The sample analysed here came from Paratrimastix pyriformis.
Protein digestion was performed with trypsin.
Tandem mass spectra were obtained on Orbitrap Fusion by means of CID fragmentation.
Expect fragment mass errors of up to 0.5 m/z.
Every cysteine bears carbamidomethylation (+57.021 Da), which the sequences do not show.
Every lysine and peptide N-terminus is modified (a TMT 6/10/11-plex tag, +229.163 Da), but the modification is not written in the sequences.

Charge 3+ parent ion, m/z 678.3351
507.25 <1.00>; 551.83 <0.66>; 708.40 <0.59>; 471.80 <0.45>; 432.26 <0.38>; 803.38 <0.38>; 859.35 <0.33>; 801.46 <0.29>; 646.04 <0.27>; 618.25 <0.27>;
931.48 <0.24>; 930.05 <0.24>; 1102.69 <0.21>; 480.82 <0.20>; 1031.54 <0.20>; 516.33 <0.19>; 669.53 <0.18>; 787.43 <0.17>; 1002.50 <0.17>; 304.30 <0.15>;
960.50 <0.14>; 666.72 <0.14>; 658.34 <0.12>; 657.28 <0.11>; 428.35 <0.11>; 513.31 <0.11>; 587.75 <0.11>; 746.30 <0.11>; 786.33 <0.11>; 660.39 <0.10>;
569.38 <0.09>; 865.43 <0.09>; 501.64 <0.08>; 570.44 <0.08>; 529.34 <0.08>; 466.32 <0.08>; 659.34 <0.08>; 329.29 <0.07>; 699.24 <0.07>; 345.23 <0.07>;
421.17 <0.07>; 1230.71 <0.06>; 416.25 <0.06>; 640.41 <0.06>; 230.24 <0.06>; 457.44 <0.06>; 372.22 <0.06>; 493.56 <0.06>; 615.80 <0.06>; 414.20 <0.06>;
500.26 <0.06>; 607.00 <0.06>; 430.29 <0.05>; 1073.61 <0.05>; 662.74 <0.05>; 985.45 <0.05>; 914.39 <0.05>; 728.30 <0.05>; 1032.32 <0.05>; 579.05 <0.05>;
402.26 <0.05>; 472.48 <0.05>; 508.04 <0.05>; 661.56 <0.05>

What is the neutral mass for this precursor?
2031.983 Da, where the mass equals 3 times (m/z − 1.00728).

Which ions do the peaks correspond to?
{"304.30": "y2", "432.26": "y3", "618.25": "y4", "803.38": "y6", "402.26": "y6^2+", "931.48": "y7", "466.32": "y7^2+", "1002.50": "y8", "501.64": "y8^2+", "1073.61": "y9", "587.75": "y10^2+", "345.23": "b1", "416.25": "b2", "746.30": "b5", "859.35": "b6", "960.50": "b7", "480.82": "b7^2+", "1031.54": "b8", "1102.69": "b9", "551.83": "b9^2+", "1230.71": "b10", "615.80": "b10^2+", "708.40": "b12^2+", "801.46": "b13^2+", "865.43": "b14^2+", "930.05": "b15^2+", "414.20": "y3-H2O", "657.28": "y5-H2O", "658.34": "y5-NH3", "786.33": "y6-NH3", "914.39": "y7-NH3", "985.45": "y8-NH3", "728.30": "b5-H2O", "507.25": "b8-H2O^2+", "607.00": "b10-H2O^2+", "516.33": "a3 or b8^2+"}

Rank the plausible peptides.
1. DAQDSITAAQQGWQER - very strong

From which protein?
Uncharacterized protein (PAPYR_4969, A0ABQ8UME4), residues 760 to 775.

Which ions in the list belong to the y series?
y2, y3, y4, y6, y7, y8, y9 and y10.

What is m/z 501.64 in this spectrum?
The identity of the m/z 501.64 peak is y8^2+: the last 8 residues (AQQGWQER), charge 2+.

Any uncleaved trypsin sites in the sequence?
None.